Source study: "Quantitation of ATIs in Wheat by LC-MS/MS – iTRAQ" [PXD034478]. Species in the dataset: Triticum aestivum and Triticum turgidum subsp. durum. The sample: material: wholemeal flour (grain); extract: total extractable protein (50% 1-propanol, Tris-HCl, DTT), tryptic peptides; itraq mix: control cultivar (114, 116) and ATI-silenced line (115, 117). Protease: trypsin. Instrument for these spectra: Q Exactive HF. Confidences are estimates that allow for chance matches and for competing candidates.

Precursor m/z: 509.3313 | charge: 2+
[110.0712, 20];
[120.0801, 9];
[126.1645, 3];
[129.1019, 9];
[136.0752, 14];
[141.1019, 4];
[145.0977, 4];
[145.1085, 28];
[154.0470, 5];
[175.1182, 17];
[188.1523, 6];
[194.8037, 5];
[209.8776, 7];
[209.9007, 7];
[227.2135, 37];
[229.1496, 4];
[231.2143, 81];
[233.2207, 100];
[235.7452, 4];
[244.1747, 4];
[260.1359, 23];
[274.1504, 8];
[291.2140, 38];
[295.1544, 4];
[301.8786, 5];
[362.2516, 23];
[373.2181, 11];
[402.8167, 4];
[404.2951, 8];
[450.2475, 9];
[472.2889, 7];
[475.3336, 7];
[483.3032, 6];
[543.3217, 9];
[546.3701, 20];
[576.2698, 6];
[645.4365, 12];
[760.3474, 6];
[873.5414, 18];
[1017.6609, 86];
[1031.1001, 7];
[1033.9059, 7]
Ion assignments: 291.2140 (y1) | 145.1085 (intact tag) | 260.1359 (b1) | 362.2516 (y2) | 546.3701 (y4) | 645.4365 (y5) | 373.2181 (b2) | 543.3217 (b4) | 475.3336 (y3) | 472.2889 (b3)
Interpretation: (itraq4)-DIVAIAK(itraq4) (50%); else (itraq4)-DLVALAK(itraq4) (50%)
I/L variants: identical fragment masses.
Observed mass: 1016.648 Da